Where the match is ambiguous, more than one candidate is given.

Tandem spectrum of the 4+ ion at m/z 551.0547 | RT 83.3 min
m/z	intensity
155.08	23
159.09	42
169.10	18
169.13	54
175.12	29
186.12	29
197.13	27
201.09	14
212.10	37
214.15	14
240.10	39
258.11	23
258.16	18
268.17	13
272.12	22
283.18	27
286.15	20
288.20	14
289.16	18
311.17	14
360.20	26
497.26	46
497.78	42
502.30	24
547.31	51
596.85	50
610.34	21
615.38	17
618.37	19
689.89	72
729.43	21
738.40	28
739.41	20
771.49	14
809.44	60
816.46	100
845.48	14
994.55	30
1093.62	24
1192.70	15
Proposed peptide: AAEQLGGPVWVVK[Carbamidomethyl]AQIHAGGR
Match confidence: 90%
Close rivals: none in contention
Molecular formula: C98H157N31O27; Cleavages seen: 12 of 20; Protein's organism: Cupriavidus metallidurans; Residues whose order the peaks leave open: A1-E3, Q4-G6, G7-V9, A18-G20
Ion assignments:
GP internal: 155.08
Imm-W: 159.09
PV-CO internal: 169.13
y1: 175.12
PV internal: 197.13
AE internal: 201.09
GGP internal: 212.10
b3: 272.12
VW internal: 286.15
GGPV internal: 311.17
y4: 360.20
y5: 497.26
y9²⁺: 497.78
y10²⁺: 547.31
y11²⁺: 596.85
y6: 610.34
y12²⁺: 689.89
y7: 738.40
y8: 809.44
y15²⁺: 816.46
y9: 994.55
y10: 1093.62
y11: 1192.70

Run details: The sample was sourced from Cupriavidus metallidurans CH34. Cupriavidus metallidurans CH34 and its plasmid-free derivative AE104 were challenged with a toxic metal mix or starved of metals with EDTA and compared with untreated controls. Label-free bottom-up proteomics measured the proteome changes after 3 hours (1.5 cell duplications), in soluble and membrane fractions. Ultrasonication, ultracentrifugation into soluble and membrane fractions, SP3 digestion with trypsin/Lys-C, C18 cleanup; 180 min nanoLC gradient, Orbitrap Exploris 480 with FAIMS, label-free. The sample: medium: Tris-buffered mineral salt medium with sodium gluconate. Protein cleavage by trypsin. Measured on Orbitrap Exploris 480 (HCD).